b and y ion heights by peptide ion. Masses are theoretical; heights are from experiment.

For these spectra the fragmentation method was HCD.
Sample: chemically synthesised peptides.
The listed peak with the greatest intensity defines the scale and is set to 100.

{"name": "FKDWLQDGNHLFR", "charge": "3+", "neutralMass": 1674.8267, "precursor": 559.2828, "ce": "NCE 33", "mz": [1285.644, 1104.511, 1099.564, 986.480, 933.446, 858.422, 818.420, 764.886, 743.395, 700.839, 690.361, 686.373, 643.325, 577.277, 572.330, 550.286, 493.744, 435.271, 429.714, 391.198, 372.201, 343.690, 322.187, 286.669, 276.171, 175.119], "height": [4.1, 2.4, 40.2, 100.0, 4.0, 94.5, 1.5, 19.9, 75.1, 81.6, 7.2, 13.6, 37.9, 8.3, 35.3, 72.3, 26.9, 54.2, 13.1, 32.7, 36.8, 6.1, 52.9, 24.8, 44.1, 29.7], "ion": ["y10", "b9", "y9", "y8", "b7", "y7", "b6", "y12(2+)", "y6", "y11(2+)", "b5", "y5", "y10(2+)", "b4", "y4", "y9(2+)", "y8(2+)", "y3", "y7(2+)", "b3", "y6(2+)", "y5(2+)", "y2", "y4(2+)", "b2", "y1"]}

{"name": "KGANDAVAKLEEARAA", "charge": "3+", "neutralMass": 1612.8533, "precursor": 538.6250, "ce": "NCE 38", "mz": [1243.664, 1128.637, 958.532, 887.495, 759.400, 743.386, 727.392, 714.876, 679.357, 656.336, 646.315, 622.336, 613.822, 564.822, 517.273, 486.231, 479.769, 428.238, 388.230, 371.204, 257.161, 186.124, 161.092], "height": [4.4, 10.1, 72.8, 5.4, 12.8, 76.3, 22.9, 12.0, 11.2, 100.0, 12.7, 10.8, 5.8, 14.3, 6.6, 94.7, 42.6, 7.9, 27.6, 16.3, 13.6, 12.4, 20.3], "ion": ["y12", "y11", "y9", "y8", "y7", "y15(2+)", "b14(2+)", "y14(2+)", "y13(2+)", "b7", "y6", "y12(2+)", "b12(2+)", "y11(2+)", "y5", "b5", "y9(2+)", "b9(2+)", "y4", "b4", "b3", "b2", "y2"]}

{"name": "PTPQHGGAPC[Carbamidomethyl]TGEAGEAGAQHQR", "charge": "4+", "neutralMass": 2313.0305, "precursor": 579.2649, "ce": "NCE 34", "mz": [1311.604, 1210.556, 1153.534, 1024.492, 1003.441, 953.455, 945.917, 896.433, 877.387, 848.876, 784.847, 774.331, 767.391, 746.358, 739.667, 736.321, 709.810, 705.984, 696.354, 681.299, 656.305, 645.780, 639.332, 630.947, 605.782, 581.259, 577.271, 568.295, 561.278, 552.748, 523.567, 512.750, 502.224, 477.231, 448.720, 440.236, 424.219, 422.209, 384.199, 373.683, 348.680, 338.164, 320.170, 309.653, 303.178, 284.651, 281.143, 220.622, 199.108, 175.119], "height": [6.2, 12.4, 5.6, 26.8, 5.3, 55.9, 16.2, 18.8, 13.8, 4.9, 50.4, 7.7, 66.4, 59.4, 13.3, 23.7, 7.7, 43.8, 100.0, 8.9, 47.8, 22.2, 21.6, 21.8, 52.1, 9.0, 15.6, 35.4, 9.2, 6.3, 71.7, 55.7, 15.1, 51.8, 14.0, 39.9, 5.9, 9.2, 57.6, 30.4, 32.4, 13.6, 6.6, 7.2, 30.3, 3.0, 3.8, 9.7, 75.0, 16.6], "ion": ["y13", "y12", "y11", "y10", "b10", "y9", "y19(2+)", "y8", "y18(2+)", "y17(2+)", "y15(2+)", "b16(2+)", "y7", "b8", "y22(3+)", "y14(2+)", "b15(2+)", "y21(3+)", "y6", "b14(2+)", "y13(2+)", "b13(2+)", "y5", "y19(3+)", "y12(2+)", "b12(2+)", "y11(2+)", "y4", "b5", "b11(2+)", "y15(3+)", "y10(2+)", "b10(2+)", "y9(2+)", "y8(2+)", "y3", "b4", "b9(2+)", "y7(2+)", "b8(2+)", "y6(2+)", "b7(2+)", "y5(2+)", "b6(2+)", "y2", "y4(2+)", "b5(2+)", "y3(2+)", "b2", "y1"]}

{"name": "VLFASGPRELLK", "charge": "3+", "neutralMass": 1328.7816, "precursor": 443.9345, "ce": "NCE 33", "mz": [1117.636, 970.568, 899.531, 812.499, 755.477, 658.425, 615.864, 559.322, 502.324, 485.788, 479.261, 450.269, 406.753, 378.242, 373.281, 360.228, 260.197, 213.160, 187.144, 147.113], "height": [4.0, 37.4, 52.5, 17.0, 7.8, 1.0, 20.6, 100.0, 1.2, 44.2, 0.8, 24.8, 5.4, 1.4, 4.4, 0.9, 15.9, 29.5, 0.6, 46.7], "ion": ["y10", "y9", "y8", "y7", "y6", "y5", "y11(2+)", "y10(2+)", "y4", "y9(2+)", "b9(2+)", "y8(2+)", "y7(2+)", "y6(2+)", "y3", "b3", "y2", "b2", "y3(2+)", "y1"]}

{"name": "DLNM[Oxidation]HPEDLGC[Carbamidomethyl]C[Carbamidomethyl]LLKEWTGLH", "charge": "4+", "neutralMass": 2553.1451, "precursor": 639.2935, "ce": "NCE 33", "mz": [1256.646, 1096.615, 1032.985, 983.531, 968.378, 964.456, 915.929, 870.447, 853.351, 851.408, 793.895, 776.019, 743.664, 742.352, 738.004, 737.352, 708.842, 688.992, 643.306, 628.826, 627.255, 613.309, 569.745, 548.811, 541.235, 492.269, 490.197, 484.693, 472.897, 435.727, 427.230, 343.161, 326.182, 307.158, 269.161, 229.118, 156.077], "height": [0.7, 1.3, 2.7, 5.2, 1.7, 27.7, 1.9, 12.0, 1.3, 4.7, 6.5, 26.5, 3.8, 11.9, 7.5, 14.9, 4.5, 12.0, 9.4, 6.3, 2.9, 8.7, 0.8, 2.1, 0.6, 3.1, 1.4, 1.3, 0.8, 6.0, 10.5, 2.7, 10.0, 0.5, 7.1, 20.5, 100.0], "ion": ["y10", "y9", "y17(2+)", "y8", "b8", "y16(2+)", "y15(2+)", "y7", "b7", "y14(2+)", "y13(2+)", "y19(3+)", "b18(3+)", "y6", "y18(3+)", "y12(2+)", "y11(2+)", "y17(3+)", "y16(3+)", "y10(2+)", "b5", "y5", "b10(2+)", "y9(2+)", "b9(2+)", "y8(2+)", "b4", "b8(2+)", "y11(3+)", "y7(2+)", "y4", "b3", "y3", "y5(2+)", "y2", "b2", "y1"]}

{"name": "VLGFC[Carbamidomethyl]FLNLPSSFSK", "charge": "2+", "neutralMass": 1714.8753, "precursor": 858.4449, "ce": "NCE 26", "mz": [1503.730, 1446.709, 1299.640, 1139.609, 1064.560, 992.541, 951.476, 879.457, 837.433, 808.911, 765.414, 752.369, 724.349, 723.858, 652.330, 650.324, 577.280, 555.277, 468.245, 417.250, 381.213, 270.181, 234.145, 213.160, 147.113], "height": [17.7, 3.5, 33.4, 35.8, 12.9, 35.2, 6.6, 46.4, 7.3, 9.3, 25.9, 5.9, 12.2, 4.7, 100.0, 8.8, 7.6, 4.6, 5.4, 7.6, 6.6, 21.0, 10.8, 20.6, 2.6], "ion": ["y13", "y12", "y11", "y10", "b9", "y9", "b8", "y8", "b7", "y14(2+)", "y7", "y13(2+)", "b6", "y12(2+)", "y6", "y11(2+)", "b5", "y5", "y4", "b4", "y3", "b3", "y2", "b2", "y1"]}

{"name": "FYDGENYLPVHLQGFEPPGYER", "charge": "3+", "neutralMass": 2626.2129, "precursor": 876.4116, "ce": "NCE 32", "mz": [1625.807, 1429.686, 1292.627, 1240.579, 1179.543, 1162.537, 1159.048, 1101.534, 1052.494, 1051.484, 1008.502, 994.463, 951.481, 869.949, 847.394, 813.407, 718.352, 715.347, 621.299, 426.166, 359.680, 311.139, 175.119], "height": [37.2, 21.4, 26.0, 7.5, 38.0, 8.4, 13.2, 9.3, 17.8, 34.3, 9.9, 8.9, 9.9, 24.4, 13.1, 55.1, 100.0, 31.4, 14.9, 12.0, 10.7, 14.9, 15.2], "ion": ["y14", "y12", "y11", "y21(2+)", "y10", "b20(2+)", "y20(2+)", "y19(2+)", "b18(2+)", "y9", "y17(2+)", "y8", "y16(2+)", "y15(2+)", "y7", "y14(2+)", "y6", "y12(2+)", "y5", "b3", "y6(2+)", "b2", "y1"]}

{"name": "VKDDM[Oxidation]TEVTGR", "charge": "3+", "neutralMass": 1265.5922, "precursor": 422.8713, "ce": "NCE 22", "mz": [1039.436, 934.419, 835.350, 706.308, 662.347, 605.260, 584.269, 561.299, 520.222, 518.237, 467.713, 462.708, 458.225, 432.257, 418.179, 405.195, 353.657, 343.198, 333.188, 331.677, 303.134, 281.153, 232.140, 229.616, 228.171, 216.632, 175.119, 167.098], "height": [0.1, 1.3, 12.3, 7.6, 4.3, 6.1, 11.3, 15.5, 1.1, 1.7, 1.9, 0.2, 2.8, 100.0, 18.9, 4.7, 7.4, 0.9, 70.4, 3.6, 4.7, 0.8, 13.0, 0.5, 5.4, 8.3, 2.0, 4.1], "ion": ["y9", "b8", "b7", "b6", "y6", "b5", "y10(2+)", "y5", "y9(2+)", "b9(2+)", "b8(2+)", "y8(2+)", "b4", "y4", "b7(2+)", "y7(2+)", "b6(2+)", "b3", "y3", "y6(2+)", "b5(2+)", "y5(2+)", "y2", "b4(2+)", "b2", "y4(2+)", "y1", "y3(2+)"]}

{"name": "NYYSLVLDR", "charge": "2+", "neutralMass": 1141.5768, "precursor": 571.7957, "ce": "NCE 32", "mz": [1028.541, 865.478, 702.414, 641.293, 615.382, 528.209, 502.298, 441.177, 433.243, 403.230, 308.195, 290.146, 278.114, 175.119], "height": [2.6, 100.0, 71.2, 0.3, 18.6, 1.1, 24.4, 16.3, 0.4, 14.1, 0.3, 4.6, 23.3, 19.4], "ion": ["y8", "y7", "y6", "b5", "y5", "b4", "y4", "b3", "y7(2+)", "y3", "y5(2+)", "y2", "b2", "y1"]}

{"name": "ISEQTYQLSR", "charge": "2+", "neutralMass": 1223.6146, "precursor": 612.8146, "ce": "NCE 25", "mz": [1111.538, 1050.510, 1024.506, 963.478, 895.463, 850.394, 767.405, 722.336, 666.357, 559.272, 556.273, 512.757, 503.294, 458.225, 448.235, 384.206, 375.235, 333.682, 330.166, 262.151, 201.123, 175.119], "height": [76.9, 1.1, 56.4, 3.9, 70.5, 5.8, 100.0, 3.6, 68.3, 8.2, 19.4, 20.0, 50.3, 14.7, 12.5, 3.3, 37.0, 1.2, 8.6, 39.0, 37.4, 10.6], "ion": ["y9", "b9", "y8", "b8", "y7", "b7", "y6", "b6", "y5", "b5", "y9(2+)", "y8(2+)", "y4", "b4", "y7(2+)", "y6(2+)", "y3", "y5(2+)", "b3", "y2", "b2", "y1"]}

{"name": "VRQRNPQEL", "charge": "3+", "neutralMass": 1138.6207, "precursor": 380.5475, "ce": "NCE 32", "mz": [540.336, 504.770, 440.249, 376.220, 327.693, 270.672, 256.177, 132.102], "height": [2.2, 16.2, 54.2, 25.1, 100.0, 14.6, 4.5, 30.9], "ion": ["b4", "b8(2+)", "b7(2+)", "b6(2+)", "b5(2+)", "b4(2+)", "b2", "y1"]}

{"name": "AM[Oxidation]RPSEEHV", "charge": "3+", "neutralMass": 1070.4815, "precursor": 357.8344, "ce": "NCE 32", "mz": [817.351, 697.315, 688.308, 600.262, 559.266, 513.230, 500.729, 427.212, 384.188, 375.181, 349.161, 255.145, 219.080, 188.094, 118.086], "height": [9.1, 33.0, 4.9, 38.8, 3.6, 9.9, 26.5, 38.2, 24.4, 18.5, 11.1, 100.0, 3.8, 15.5, 25.9], "ion": ["b7", "y6", "b6", "y5", "b5", "y4", "y8(2+)", "y7(2+)", "y3", "b3", "y6(2+)", "y2", "b2", "b3(2+)", "y1"]}